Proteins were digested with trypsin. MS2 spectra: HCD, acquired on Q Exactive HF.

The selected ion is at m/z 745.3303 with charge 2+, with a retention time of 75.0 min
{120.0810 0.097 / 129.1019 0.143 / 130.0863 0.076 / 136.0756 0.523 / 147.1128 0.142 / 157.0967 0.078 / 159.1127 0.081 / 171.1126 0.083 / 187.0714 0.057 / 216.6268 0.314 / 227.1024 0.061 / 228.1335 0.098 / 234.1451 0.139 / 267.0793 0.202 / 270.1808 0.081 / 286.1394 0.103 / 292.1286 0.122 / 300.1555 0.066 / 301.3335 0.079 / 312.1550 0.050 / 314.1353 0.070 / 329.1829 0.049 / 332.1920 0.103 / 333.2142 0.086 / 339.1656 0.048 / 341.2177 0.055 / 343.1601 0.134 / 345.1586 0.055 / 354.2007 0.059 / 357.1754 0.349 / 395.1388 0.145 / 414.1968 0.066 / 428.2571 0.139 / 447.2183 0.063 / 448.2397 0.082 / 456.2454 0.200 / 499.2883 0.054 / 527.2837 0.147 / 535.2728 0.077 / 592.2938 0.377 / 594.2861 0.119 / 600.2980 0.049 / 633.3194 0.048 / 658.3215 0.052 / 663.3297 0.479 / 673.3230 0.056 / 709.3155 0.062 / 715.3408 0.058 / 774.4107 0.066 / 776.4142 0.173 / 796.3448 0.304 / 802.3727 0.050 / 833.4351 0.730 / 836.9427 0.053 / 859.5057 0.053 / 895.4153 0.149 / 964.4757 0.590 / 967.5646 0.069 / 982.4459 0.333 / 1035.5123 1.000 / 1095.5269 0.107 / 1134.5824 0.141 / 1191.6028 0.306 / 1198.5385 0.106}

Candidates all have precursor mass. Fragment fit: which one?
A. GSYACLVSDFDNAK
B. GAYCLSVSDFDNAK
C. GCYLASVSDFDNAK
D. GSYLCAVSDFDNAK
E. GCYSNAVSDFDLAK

Answer: B
Looking at matched b and y ions, we get 7 for A, 12 for B, 8 for C, 7 for D and 1 for E.

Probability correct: 90%
Explained peaks: 147.1128: y1, 332.1920: y3, 447.2183: y4, 594.2861: y5, 709.3155: y6, 796.3448: y7, 895.4153: y8, 982.4459: y9, 1095.5269: y10, 1198.5385: y11, 292.1286: b3, 395.1388: b4, 129.1019: y1-18, 130.0863: y1-17, 120.0810: imm. F, 136.0756: imm. Y
Another precursor seems to contribute: ADIGVAMGIAGSDVSK, 2+, precursor 745.88. Ions: 187.0714: b2, 234.1451: y2, 300.1555: b3, 333.2142: y3, 357.1754: b4, 448.2397: y4, 456.2454: b5, 527.2837: b6, 535.2728: y5, 592.2938: y6, 658.3215: b7, 663.3297: y7, 715.3408: b8, 776.4142: y8, 833.4351: y9, 964.4757: y10, 1035.5123: y11, 1134.5824: y12, 1191.6028: y13